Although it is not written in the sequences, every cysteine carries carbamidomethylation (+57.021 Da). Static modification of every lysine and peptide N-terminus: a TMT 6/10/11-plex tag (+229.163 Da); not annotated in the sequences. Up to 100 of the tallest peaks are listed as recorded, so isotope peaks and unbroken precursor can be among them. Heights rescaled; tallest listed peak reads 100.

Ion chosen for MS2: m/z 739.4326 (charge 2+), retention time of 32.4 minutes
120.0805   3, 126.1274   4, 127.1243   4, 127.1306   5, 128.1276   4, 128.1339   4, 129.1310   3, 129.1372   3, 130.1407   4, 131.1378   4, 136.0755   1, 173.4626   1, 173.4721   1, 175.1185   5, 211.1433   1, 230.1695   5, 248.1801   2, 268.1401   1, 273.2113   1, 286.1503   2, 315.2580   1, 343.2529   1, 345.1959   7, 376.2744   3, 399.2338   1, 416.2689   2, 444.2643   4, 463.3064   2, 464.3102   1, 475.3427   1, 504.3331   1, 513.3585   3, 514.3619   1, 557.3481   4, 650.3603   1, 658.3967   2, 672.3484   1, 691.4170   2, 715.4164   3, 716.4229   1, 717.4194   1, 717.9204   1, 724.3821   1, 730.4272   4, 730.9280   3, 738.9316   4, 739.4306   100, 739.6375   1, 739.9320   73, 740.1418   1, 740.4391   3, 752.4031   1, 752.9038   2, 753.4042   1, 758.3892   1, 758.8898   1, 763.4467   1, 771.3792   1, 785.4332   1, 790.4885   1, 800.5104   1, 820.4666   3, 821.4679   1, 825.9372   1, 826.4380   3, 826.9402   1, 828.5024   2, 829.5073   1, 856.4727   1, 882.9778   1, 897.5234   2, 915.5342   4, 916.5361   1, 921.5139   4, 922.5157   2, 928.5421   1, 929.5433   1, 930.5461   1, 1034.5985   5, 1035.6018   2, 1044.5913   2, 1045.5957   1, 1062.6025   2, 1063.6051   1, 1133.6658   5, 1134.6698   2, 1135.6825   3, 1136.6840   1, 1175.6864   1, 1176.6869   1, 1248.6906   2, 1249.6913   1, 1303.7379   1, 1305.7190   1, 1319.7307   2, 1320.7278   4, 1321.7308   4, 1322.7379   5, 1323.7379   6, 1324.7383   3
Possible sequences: {"DVLTGLSFLQR": "99%"}
PTMs: only the fixed ones | Calculated mass: 1476.8503 Da | Explained intensity: 79% | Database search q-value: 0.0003 | Protein match: Kynurenine formamidase (CTHT_0015770, G0S228) | Protein positions: 176-186
Peak annotations: imm(F) (120.0805), reporter ion (126.1274), reporter ion (127.1243), reporter ion (127.1306), reporter ion (128.1276), reporter ion (128.1339), reporter ion (129.1310), reporter ion (129.1372), reporter ion (130.1407), reporter ion (131.1378), y1 (175.1185), intact tag (230.1695), y2-NH3 (286.1503), b1 (345.1959), y3-NH3 (399.2338), b2 (444.2643), b3 (557.3481), y5 (650.3603), b4 (658.3967), b5 (715.4164), b5 iso1 (716.4229), prec-H2O++ (730.4272), prec-H2O++ iso1 (730.9280), prec++ (739.4306), prec++ iso1 (739.9320), prec++ iso2 (740.4391), y6 (763.4467), a6 (800.5104), y7 (820.4666), y7 iso1 (821.4679), b6 (828.5024), b6 iso1 (829.5073), b7-H2O (897.5234), b7 (915.5342), b7 iso1 (916.5361), y8 (921.5139), y8 iso1 (922.5157), y9 (1034.5985), y9 iso1 (1035.6018), b8-H2O (1044.5913), b8-H2O iso1 (1045.5957), b8 (1062.6025), b8 iso1 (1063.6051), y10 (1133.6658), y10 iso1 (1134.6698), y10 iso2 (1135.6825), y10 iso3 (1136.6840), b9 (1175.6864), b9 iso1 (1176.6869), b10 (1303.7379)

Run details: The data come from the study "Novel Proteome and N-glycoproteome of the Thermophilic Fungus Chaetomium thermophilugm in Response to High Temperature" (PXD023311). Species of origin: Thermochaetoides thermophila. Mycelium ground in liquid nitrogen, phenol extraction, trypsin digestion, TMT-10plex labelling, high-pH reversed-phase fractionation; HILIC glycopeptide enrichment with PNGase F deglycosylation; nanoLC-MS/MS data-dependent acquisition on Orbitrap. Experimental condition: strain: CGMCC 3.17990; material: mycelium; medium: CCM medium; time: 3 days growth; temperature: 30, 50 and 55 °C mixed in one TMT set; fraction: 8. The digestion used trypsin. How were the spectra acquired? On Q Exactive Plus, using HCD.